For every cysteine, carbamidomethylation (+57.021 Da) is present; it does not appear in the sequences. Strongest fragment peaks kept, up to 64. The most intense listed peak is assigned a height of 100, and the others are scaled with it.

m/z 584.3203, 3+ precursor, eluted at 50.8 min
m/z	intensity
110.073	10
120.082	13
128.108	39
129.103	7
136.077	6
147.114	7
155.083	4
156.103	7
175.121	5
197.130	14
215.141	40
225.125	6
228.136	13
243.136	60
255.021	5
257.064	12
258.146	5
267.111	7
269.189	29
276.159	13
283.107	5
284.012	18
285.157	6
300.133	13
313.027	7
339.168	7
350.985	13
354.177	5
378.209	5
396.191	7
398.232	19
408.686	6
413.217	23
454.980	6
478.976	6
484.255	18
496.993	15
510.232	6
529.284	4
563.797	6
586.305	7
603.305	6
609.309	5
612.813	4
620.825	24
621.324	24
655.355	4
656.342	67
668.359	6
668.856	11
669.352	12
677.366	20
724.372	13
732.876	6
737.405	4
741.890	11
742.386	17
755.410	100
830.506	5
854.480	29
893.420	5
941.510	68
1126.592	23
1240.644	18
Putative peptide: [+42.0106]-IIEINGQSVVATAHEK [firm]
Modifications: acetylation on the N-terminus
Molecular formula: C76H127N21O26
Calculated mass: 1749.9261 Da
Precursor mass error: +7.4 ppm
Intensity explained: 79%
Measured neutral mass: 1749.939 Da
Order taken from the database: G6-Q7, A11-T12
Fragment assignments:
110.073 immonium H
128.108 a1
129.103 y1-H2O
147.114 y1
156.103 b1
215.141 internal IE-CO
225.125 internal IE-H2O
228.136 internal IN
243.136 internal IE
258.146 y2-H2O
267.111 internal HE
269.189 b2
276.159 y2
285.157 internal ING
300.133 internal NGQ
378.209 y7²⁺
396.191 y3-NH3
398.232 b3
413.217 y3
484.255 y4
563.797 y11²⁺
620.825 y12²⁺
621.324 y12²⁺ isotope
656.342 y6
668.359 y13-H2O²⁺
668.856 y13-NH3²⁺
669.352 y13-NH3²⁺ isotope
677.366 y13²⁺
732.876 y14-H2O²⁺
737.405 y7-H2O
741.890 y14²⁺
742.386 y14²⁺ isotope
755.410 y7
854.480 y8
941.510 y9
1126.592 y11
1240.644 y12

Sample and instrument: Organism of origin: Homo sapiens. Peptides were produced with trypsin as the protease. MS2 fragmentation method: HCD.